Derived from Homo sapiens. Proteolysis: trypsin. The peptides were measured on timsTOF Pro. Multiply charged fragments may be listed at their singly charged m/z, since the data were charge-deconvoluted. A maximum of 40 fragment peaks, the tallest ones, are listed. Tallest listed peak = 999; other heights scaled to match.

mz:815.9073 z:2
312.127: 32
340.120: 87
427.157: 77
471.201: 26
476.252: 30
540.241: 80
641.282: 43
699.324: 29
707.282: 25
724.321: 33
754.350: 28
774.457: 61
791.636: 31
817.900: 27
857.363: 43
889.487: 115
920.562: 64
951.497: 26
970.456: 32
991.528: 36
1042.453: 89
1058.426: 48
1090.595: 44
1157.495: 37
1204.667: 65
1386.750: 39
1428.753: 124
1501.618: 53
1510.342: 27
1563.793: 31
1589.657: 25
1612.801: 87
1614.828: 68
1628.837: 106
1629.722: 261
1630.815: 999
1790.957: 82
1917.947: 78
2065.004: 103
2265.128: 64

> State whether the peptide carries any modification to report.
Yes. The peptide carries the following: deamidation on N8.

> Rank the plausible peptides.
1. DSHSLTTN[+0.9840]IMEILR [almost certain, 99%]

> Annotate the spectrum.
a3 312.127
b3 340.120
b4 427.157
b5 540.241
b6 641.282
b7-H2O 724.321
y6 774.457
b8 857.363
y7 889.487
b9 970.456
y10 1204.667
y12 1428.753
prec 1630.815

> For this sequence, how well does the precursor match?
The error is -1.9 ppm, given a calculated m/z of 815.9089.

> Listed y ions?
y6, y7, y10 and y12.

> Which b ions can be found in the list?
b3, b4, b5, b6, b8 and b9.